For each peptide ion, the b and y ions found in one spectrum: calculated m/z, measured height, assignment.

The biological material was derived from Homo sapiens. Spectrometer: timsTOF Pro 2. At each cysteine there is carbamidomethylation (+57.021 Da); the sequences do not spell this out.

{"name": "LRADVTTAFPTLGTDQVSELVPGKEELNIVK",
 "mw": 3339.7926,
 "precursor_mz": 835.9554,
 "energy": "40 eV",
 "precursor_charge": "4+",
 "mzs": [341.230, 379.214, 414.732, 456.257, 488.267, 536.793, 555.325, 563.827, 613.361, 656.373, 757.420, 777.940, 780.407, 827.475, 828.457, 844.477, 891.504, 972.572, 975.526, 999.541, 1028.052, 1029.594, 1072.579, 1084.594, 1126.647, 1135.118, 1173.626, 1183.644, 1185.121, 1225.715, 1292.697, 1338.799, 1343.732, 1653.942],
 "intensities": [16, 39, 39, 45, 39, 54, 13, 44, 18, 28, 22, 37, 52, 34, 100, 27, 29, 35, 56, 45, 54, 22, 54, 32, 43, 43, 20, 73, 23, 7, 17, 12, 10, 25],
 "label": ["b3", "b7++", "b8++", "b4", "b9++", "b10++", "b5", "y10++", "y11++", "b6", "b7", "y14++", "b15++", "y15++", "b8", "y7", "y16++", "y8", "b9", "y18++", "y19++", "y9", "b10", "y20++", "y10", "y21++", "b11", "y22++", "b23++", "y11", "y24++", "y12", "b13", "y15"]}

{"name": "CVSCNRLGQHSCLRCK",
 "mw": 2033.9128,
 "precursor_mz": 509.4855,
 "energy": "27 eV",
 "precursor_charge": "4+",
 "mzs": [389.160, 412.199, 463.245, 576.329, 629.811, 736.359, 823.391, 890.397, 947.419, 1088.509],
 "intensities": [95, 100, 38, 30, 48, 78, 6, 44, 35, 15],
 "label": ["b6++", "y6++", "y3", "y4", "y10++", "y5", "y6", "b7", "b8", "y8"]}

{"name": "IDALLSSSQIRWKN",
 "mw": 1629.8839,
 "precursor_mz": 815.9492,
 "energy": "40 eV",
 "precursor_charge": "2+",
 "mzs": [133.061, 300.155, 413.239, 447.235, 526.324, 603.336, 613.356, 700.388, 716.420, 844.479, 915.478, 931.511, 1018.543, 1028.562, 1105.575, 1218.659, 1370.743, 1402.780],
 "intensities": [6, 69, 100, 41, 48, 62, 44, 35, 60, 42, 28, 28, 49, 27, 23, 57, 50, 6],
 "label": ["y1", "b3", "b4", "y3", "b5", "y4", "b6", "b7", "y5", "y6", "b9", "y7", "y8", "b10", "y9", "y10", "b12", "y12"]}

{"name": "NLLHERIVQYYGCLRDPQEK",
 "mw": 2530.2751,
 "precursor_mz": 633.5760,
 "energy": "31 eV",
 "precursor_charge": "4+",
 "mzs": [276.155, 341.218, 382.214, 443.243, 488.290, 501.267, 552.320, 607.320, 616.294, 633.301, 633.851, 714.832, 772.395, 778.862, 823.909, 828.396, 876.505, 1016.015, 1027.510, 1102.531, 1128.571, 1265.594],
 "intensities": [37, 36, 58, 44, 58, 59, 72, 59, 64, 94, 100, 50, 33, 52, 60, 41, 38, 44, 55, 71, 32, 24],
 "label": ["y2", "b3", "b6++", "y7++", "b8++", "y4", "b9++", "b5", "y5", "y10++", "b10++", "y11++", "y6", "y12++", "b13++", "y13++", "b7", "b16++", "y16++", "y9", "b18++", "y10"]}

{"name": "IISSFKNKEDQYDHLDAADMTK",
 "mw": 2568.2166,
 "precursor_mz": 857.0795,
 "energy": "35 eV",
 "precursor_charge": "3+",
 "mzs": [379.201, 558.753, 636.302, 640.285, 645.838, 704.314, 751.329, 784.883, 864.413, 909.955, 918.541, 947.418, 1001.472, 1085.000, 1172.031, 1279.562],
 "intensities": [52, 69, 26, 19, 30, 73, 95, 90, 35, 67, 55, 58, 47, 77, 100, 31],
 "label": ["y3", "y10++", "y6", "y11++", "b11++", "y12++", "y7", "b13++", "y8", "b15++", "b8", "y16++", "y9", "y18++", "y20++", "y11"]}